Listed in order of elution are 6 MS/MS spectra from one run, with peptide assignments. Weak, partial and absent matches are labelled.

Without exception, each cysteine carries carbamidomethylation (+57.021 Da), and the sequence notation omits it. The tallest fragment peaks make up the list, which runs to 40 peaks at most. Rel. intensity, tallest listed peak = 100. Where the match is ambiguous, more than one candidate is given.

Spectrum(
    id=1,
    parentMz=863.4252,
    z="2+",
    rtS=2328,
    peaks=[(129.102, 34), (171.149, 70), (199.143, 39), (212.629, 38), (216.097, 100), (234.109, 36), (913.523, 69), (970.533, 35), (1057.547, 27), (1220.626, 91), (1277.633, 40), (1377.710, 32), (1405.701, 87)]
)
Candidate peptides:
  VVESTRQLGSYGQSQS (prob. 99%)
PTMs: none
Order not fixed by the main ion series: E3-L8, Q15-S16
Fragment assignments:
y2	234.109
b2	199.143
b8	913.523
b9	970.533
b10	1057.547
b11	1220.626
b12	1277.633
b13	1405.701
y2-H2O	216.097
a2	171.149
a13	1377.710

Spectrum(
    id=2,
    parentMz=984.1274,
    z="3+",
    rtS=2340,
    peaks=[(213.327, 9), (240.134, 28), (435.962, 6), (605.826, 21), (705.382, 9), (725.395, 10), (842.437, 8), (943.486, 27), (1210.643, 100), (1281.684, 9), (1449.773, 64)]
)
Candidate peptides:
  GNGGNGNSNGNGQSQSAPAAPAVTHSITEGAK (prob. 60%)
  none of these (prob. 40%)
Fragment assignments:
y7	705.382
y8	842.437
y9	943.486
y12	1210.643
y12²⁺	605.826
y13	1281.684
y15	1449.773
y15²⁺	725.395
int APA	240.134

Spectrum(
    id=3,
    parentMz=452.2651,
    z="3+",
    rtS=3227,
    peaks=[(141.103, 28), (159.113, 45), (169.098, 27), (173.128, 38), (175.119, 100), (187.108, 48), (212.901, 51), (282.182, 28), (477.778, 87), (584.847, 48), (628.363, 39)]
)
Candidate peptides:
  VSLTPAGADRLVR (prob. 90%)
PTMs: none
Order not fixed by the main ion series: L3-T4, P5-V12
Fragment assignments:
y1	175.119
y9²⁺	477.778
y11²⁺	584.847
y12²⁺	628.363
b2	187.108
b2-H2O	169.098
b3-H2O	282.182
a2	159.113

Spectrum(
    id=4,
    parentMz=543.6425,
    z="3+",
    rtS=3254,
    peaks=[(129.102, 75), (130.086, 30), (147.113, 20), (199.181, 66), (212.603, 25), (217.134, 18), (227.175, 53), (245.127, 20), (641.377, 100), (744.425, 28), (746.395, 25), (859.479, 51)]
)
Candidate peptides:
  LRDAGKPFAEAAAIAK (prob. 60%)
  none of these (prob. 40%)
Fragment assignments:
y1	147.113
y8	744.425
b6	641.377
y1-H2O	129.102
y1-NH3	130.086

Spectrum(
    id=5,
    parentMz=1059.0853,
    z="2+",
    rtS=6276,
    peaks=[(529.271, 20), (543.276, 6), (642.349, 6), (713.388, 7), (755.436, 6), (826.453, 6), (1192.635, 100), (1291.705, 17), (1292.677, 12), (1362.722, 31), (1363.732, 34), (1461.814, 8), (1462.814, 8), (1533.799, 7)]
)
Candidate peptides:
  ALLDTAAVAVPLGGPELPQER (prob. 90%)
PTMs: none
Order not fixed by the main ion series: A1-A7, P11-E16, P18-R21
Fragment assignments:
y4	529.271
y5	642.349
y11	1192.635
y12	1291.705
y13	1362.722
y14	1461.814
b8	755.436
b9	826.453
y13+i	1363.732
y14+i	1462.814

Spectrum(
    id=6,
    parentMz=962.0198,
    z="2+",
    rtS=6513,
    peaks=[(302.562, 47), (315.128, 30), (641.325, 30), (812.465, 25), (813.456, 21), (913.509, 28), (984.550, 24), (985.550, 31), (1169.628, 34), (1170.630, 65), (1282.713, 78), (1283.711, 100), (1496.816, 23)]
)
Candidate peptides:
  DAQLNVLNAATPLLGEGAR (prob. 90%)
PTMs: none
Order not fixed by the main ion series: D1-Q3, L4-V6, N8-A9, P12-R19
Fragment assignments:
y8	812.465
y9	913.509
y10	984.550
y12	1169.628
y13	1282.713
b3	315.128
b6	641.325
y13+i	1283.711

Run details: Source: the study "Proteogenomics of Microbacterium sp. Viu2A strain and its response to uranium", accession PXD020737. The sample was prepared from Microbacterium sp. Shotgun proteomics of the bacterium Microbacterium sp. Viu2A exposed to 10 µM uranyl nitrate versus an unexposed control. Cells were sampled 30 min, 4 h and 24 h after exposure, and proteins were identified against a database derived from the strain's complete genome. Recorded for this sample: strain: Viu2A. Proteins were cut into peptides with trypsin. Data were collected on Q Exactive HF.